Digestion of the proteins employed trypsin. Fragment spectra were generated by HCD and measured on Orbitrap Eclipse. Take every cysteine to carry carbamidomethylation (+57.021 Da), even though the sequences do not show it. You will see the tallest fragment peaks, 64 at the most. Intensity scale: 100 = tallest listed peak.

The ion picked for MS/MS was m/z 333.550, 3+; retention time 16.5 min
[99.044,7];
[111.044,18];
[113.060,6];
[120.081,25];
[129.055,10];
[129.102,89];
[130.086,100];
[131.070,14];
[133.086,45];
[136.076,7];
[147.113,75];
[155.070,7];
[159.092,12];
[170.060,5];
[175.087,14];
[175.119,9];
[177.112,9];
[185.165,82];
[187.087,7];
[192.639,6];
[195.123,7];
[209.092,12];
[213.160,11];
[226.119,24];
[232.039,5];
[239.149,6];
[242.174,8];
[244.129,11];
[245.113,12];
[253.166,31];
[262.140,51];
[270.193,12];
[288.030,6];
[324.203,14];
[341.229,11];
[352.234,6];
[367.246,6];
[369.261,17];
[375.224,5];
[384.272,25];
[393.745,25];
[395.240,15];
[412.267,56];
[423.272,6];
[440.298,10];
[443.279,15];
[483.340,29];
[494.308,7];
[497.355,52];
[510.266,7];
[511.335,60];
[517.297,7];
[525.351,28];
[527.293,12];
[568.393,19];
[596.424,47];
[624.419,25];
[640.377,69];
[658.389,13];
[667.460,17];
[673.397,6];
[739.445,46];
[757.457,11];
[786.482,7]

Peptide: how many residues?
A total of 9 residues.

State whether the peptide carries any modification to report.
None.

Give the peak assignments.
129.102 → y1-H2O
130.086 → y1-NH3
147.113 → y1
185.165 → a2
213.160 → b2
244.129 → y2-H2O
245.113 → y2-NH3
262.140 → y2
341.229 → int(LRA)
369.261 → int(VLR)
375.224 → y3
393.745 → y7++
412.267 → int(LRAA)
440.298 → int(VLRA)
443.279 → y8++
517.297 → y5
596.424 → a6
624.419 → b6
673.397 → y6
786.482 → y7

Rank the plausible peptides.
LVLRAAIDK 99%

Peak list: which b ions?
b2 and b6.

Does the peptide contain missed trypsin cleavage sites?
The sequence shows 1: after R4.

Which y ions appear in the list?
y1, y2, y3, y5, y6, y7 and y8.